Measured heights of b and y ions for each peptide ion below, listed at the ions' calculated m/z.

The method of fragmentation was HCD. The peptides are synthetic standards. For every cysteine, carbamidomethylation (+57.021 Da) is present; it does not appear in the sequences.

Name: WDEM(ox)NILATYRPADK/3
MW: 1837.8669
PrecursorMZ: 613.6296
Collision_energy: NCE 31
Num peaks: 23
147.113 36 y_1
262.140 9 y_2
302.114 16 b_2
425.725 12 y_7^2+
430.230 22 y_4
431.156 4 b_3
461.243 27 y_8^2+
517.785 32 y_9^2+
574.327 9 y_10^2+
578.192 8 b_4
586.331 19 y_5
631.349 18 y_11^2+
692.234 10 b_5
704.866 13 y_12^2+
749.394 25 y_6
769.388 20 y_13^2+
805.319 8 b_6
826.901 38 y_14^2+
850.442 54 y_7
921.479 100 y_8
1034.563 69 y_9
1147.647 9 y_10
1261.690 8 y_11

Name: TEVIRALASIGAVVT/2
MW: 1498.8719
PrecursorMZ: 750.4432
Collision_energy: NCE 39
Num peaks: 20
120.066 10 y_1
219.134 41 y_2
231.098 54 b_2
330.166 19 b_3
392.240 6 b_7^2+
427.758 11 b_8^2+
443.250 4 b_4
471.274 19 b_9^2+
556.327 10 b_11^2+
599.351 16 b_5
670.388 12 b_6
783.472 25 b_7
854.509 36 b_8
941.541 94 b_9
1054.625 10 b_10
1057.636 1 y_11
1111.647 61 b_11
1182.684 100 b_12
1269.789 1 y_13
1281.753 21 b_13

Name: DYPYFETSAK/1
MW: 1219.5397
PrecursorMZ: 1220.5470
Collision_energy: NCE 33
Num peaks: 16
147.113 14 y_1
218.150 14 y_2
279.098 27 b_2
305.182 34 y_3
376.150 60 b_3
406.230 89 y_4
535.272 51 y_5
539.214 23 b_4
682.341 63 y_6
686.282 17 b_5
815.325 15 b_6
845.404 13 y_7
916.372 5 b_7
942.457 100 y_8
1074.442 3 b_9
1105.520 20 y_9

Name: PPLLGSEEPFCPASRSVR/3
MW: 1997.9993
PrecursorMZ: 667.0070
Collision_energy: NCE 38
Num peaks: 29
175.119 32 y_1
195.113 10 b_2
274.187 3 y_2
308.197 18 b_3
361.219 6 y_3
386.725 7 y_7^2+
421.281 9 b_4
466.740 6 y_8^2+
478.302 2 b_5
540.274 3 y_9^2+
565.334 1 b_6
588.801 83 y_10^2+
604.353 2 y_5
653.322 26 y_11^2+
675.390 1 y_6
694.377 4 b_7
717.843 11 y_12^2+
761.359 18 y_13^2+
772.442 13 y_7
789.870 100 y_14^2+
823.420 15 b_8
846.412 91 y_15^2+
902.954 42 y_16^2+
932.473 4 y_8
951.481 37 y_17^2+
1067.541 2 b_10
1079.542 2 y_9
1176.594 9 y_10
1305.637 2 y_11

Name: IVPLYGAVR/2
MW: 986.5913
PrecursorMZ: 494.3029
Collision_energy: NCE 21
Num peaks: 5
213.160 9 b_2
388.227 100 y_7^2+
402.246 1 y_4
565.309 4 y_5
775.446 18 y_7

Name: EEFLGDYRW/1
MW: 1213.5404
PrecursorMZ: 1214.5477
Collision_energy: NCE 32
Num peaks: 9
259.092 8 b_2
361.198 3 y_2
406.161 6 b_3
524.262 100 y_3
576.266 3 b_5
691.293 3 b_6
956.462 16 y_7
1010.458 16 b_8
1085.505 8 y_8

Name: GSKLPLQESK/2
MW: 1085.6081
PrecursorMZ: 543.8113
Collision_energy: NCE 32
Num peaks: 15
145.061 1 b_2
147.113 2 y_1
234.145 8 y_2
273.156 12 b_3
351.195 2 y_6^2+
363.187 4 y_3
386.240 33 b_4
471.785 5 y_8^2+
491.246 5 y_4
515.301 2 y_9^2+
604.330 4 y_5
701.383 100 y_6
814.467 23 y_7
853.478 1 b_8
942.562 2 y_8

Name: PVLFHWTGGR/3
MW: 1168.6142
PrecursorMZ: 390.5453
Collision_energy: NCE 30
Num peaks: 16
175.119 10 y_1
197.128 21 b_2
232.140 2 y_2
289.162 21 y_3
297.674 3 b_5^2+
310.213 17 b_3
357.178 71 y_6^2+
390.210 88 y_4
430.712 20 y_7^2+
457.281 7 b_4
487.254 12 y_8^2+
536.788 8 y_9^2+
576.289 100 y_5
594.340 6 b_5
713.348 33 y_6
860.416 18 y_7

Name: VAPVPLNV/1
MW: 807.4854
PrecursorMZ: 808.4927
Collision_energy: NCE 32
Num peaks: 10
171.113 3 b_2
232.129 26 y_2
268.166 20 b_3
345.213 5 y_3
367.234 5 b_4
442.266 100 y_4
541.334 2 y_5
577.371 2 b_6
638.387 17 y_6
709.424 2 y_7